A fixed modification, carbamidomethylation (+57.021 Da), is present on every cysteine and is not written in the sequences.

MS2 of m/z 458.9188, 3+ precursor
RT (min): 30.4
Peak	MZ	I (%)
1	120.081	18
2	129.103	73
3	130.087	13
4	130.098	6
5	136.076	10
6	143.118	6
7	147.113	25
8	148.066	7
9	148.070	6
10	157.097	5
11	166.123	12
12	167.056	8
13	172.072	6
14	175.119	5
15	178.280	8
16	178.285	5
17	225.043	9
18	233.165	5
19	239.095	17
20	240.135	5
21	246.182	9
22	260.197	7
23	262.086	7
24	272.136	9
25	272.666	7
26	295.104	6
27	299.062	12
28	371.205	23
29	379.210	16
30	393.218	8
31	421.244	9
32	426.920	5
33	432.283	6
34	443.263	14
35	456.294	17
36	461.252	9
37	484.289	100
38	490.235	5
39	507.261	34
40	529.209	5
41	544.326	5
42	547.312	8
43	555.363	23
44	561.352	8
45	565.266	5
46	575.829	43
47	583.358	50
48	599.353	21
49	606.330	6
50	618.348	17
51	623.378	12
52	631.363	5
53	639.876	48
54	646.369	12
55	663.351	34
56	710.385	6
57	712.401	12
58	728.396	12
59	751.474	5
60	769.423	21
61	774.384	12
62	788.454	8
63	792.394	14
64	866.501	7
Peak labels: [(484.289, "b4"), (129.103, "y1-H2O"), (583.358, "b5"), (507.261, "y4"), (663.351, "y6"), (147.113, "y1"), (371.205, "b3"), (555.363, "a5"), (769.423, "b7"), (599.353, "y6-CH4SO"), (456.294, "a4"), (443.263, "y4-CH4SO"), (792.394, "y7"), (130.087, "y1-NH3"), (712.401, "b6"), (728.396, "y7-CH4SO"), (774.384, "y7-H2O"), (272.136, "b2"), (246.182, "y2"), (393.218, "y3"), (606.330, "y5"), (490.235, "y4-NH3")]
Assignment: DRVIVEGVNM[Oxidation]VK - about even or DRVLVEGVNM[Oxidation]VK - about even
The I/L forms fit the peaks equally well.

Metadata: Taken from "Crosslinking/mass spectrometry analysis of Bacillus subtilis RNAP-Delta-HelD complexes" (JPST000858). Experimental condition: organism: Bacillus subtilis; material: purified RNA polymerase complex; genotype: RNAP from helD and rpoE (delta) deletion strain; treatment: delta and HelD added; extract: SEC-enriched crosslinked peptides; fraction: SEC fraction 10. The proteins were cleaved with trypsin. Instrument of acquisition: Orbitrap Fusion Lumos.